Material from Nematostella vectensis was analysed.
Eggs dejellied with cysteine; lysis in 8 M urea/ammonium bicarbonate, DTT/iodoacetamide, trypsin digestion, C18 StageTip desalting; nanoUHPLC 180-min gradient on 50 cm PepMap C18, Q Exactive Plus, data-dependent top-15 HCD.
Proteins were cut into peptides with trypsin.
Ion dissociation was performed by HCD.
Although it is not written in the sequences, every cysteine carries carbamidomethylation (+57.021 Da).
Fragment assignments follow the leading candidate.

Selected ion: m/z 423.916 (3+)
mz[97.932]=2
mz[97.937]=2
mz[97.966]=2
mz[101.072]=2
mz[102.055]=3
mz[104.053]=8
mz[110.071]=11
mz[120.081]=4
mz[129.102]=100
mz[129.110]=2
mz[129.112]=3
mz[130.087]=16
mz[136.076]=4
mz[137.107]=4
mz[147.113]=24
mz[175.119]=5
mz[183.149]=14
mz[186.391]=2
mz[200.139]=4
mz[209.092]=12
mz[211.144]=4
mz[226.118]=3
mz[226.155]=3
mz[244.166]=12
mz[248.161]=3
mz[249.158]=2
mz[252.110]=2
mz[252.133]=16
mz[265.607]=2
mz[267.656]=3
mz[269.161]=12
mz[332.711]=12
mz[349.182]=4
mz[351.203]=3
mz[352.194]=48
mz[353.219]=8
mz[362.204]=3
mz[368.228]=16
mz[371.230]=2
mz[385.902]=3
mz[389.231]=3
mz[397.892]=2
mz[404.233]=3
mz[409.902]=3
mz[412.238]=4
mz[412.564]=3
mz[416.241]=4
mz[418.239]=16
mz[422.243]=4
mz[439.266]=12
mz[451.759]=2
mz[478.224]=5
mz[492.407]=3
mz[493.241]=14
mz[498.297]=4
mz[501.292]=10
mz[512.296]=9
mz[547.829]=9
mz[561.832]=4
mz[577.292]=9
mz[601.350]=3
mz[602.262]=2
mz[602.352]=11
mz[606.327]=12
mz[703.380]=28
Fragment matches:
129.102,y(1)-H2O
352.194,y(6)^2+
703.380,y(6)
147.113,y(1)
252.133,b(2)-NH3
418.239,p-NH3^3+
368.228,b(3)
130.087,y(1)-NH3
183.149,int. PL-CO
493.241,y(4)
606.327,y(5)
439.266,b(4)
332.711,b(6)^2+
269.161,b(2)
501.292,y(9)^2+
104.053,M immonium
211.144,int. PL
416.241,y(7)^2+
200.139,int. AK
422.243,b(4)-NH3
248.161,y(2)
362.204,y(3)
226.155,int. KP
351.203,b(3)-NH3
451.759,y(8)^2+
Assignment: (+26.02)-NKVAKPLMNTK
Certainty: 0.90
Share of listed intensity explained: 69%
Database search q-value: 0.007
Source protein: Vitellogenin (NEMVEDRAFT_v1g205229, A7S177)
Protein positions: 344-354
Order not fixed by the main ion series: N1-K2